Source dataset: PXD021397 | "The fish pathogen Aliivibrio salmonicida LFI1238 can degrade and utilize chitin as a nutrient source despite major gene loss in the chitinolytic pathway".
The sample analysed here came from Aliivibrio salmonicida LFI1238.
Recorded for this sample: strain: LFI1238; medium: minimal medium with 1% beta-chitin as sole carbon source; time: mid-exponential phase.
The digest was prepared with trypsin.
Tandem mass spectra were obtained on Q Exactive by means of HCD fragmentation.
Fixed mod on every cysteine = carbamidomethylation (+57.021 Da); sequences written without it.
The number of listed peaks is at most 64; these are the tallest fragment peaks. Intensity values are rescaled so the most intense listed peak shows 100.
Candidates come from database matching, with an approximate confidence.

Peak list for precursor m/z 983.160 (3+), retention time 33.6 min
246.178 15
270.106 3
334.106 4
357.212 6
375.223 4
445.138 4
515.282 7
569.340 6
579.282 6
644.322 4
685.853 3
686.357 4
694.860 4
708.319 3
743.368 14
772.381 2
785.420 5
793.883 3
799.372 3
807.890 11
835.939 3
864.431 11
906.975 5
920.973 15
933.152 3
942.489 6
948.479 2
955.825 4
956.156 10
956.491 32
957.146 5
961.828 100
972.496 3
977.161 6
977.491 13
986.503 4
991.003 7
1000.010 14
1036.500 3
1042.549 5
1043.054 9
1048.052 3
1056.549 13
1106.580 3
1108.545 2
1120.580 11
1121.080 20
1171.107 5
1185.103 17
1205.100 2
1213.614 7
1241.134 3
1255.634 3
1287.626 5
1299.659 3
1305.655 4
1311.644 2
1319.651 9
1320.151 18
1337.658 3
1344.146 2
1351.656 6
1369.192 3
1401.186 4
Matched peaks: 246.178 = y2 +VK; 375.223 = y3 +E; 579.282 = y5 +GM[+15.9949]; 708.319 = y6 +E; 1036.500 = y9 +SLQ; 569.340 = b5; 785.420 = b7 +SE; 685.853 = b12^2; 743.368 = b13^2 +D; 807.890 = b14^2 +E; 864.431 = b15^2 +L; 920.973 = b16^2 +L; 956.491 = b17^2 +A; 1000.010 = b18^2 +S; 1056.549 = b19^2 +L; 1120.580 = b20^2 +Q; 1185.103 = b21^2 +E; 1213.614 = b22^2 +G; 1351.656 = b24^2 +M[+15.9949]E; 1401.186 = b25^2 +V; 357.212 = y3-18; 515.282 = y5-64; 644.322 = y6-64; 772.381 = y7-64; 972.496 = y17-18^2; 799.372 = b14-17^2; 991.003 = b18-18^2; 1205.100 = b22-17^2; 961.828 = p-64^3; 977.161 = p-18^3; 977.491 = p-17^3; 334.106 = int EGM[+15.9949]; 686.357 = b12^2 isotope; 1121.080 = b20^2 isotope
Peptide call: RAVIESENSVERDELLASLQEGM[+15.9949]EVK, confident
Chemical formula: C122H207N35O47S | Monoisotopic mass: 2946.4604 Da | Share of listed intensity explained: 74% | Backbone bonds with an ion: 16 of 25 | Protein: 30S ribosomal protein S1 (rpsA, B6EIY0) | Protein positions: 171-196 | Species: Aliivibrio salmonicida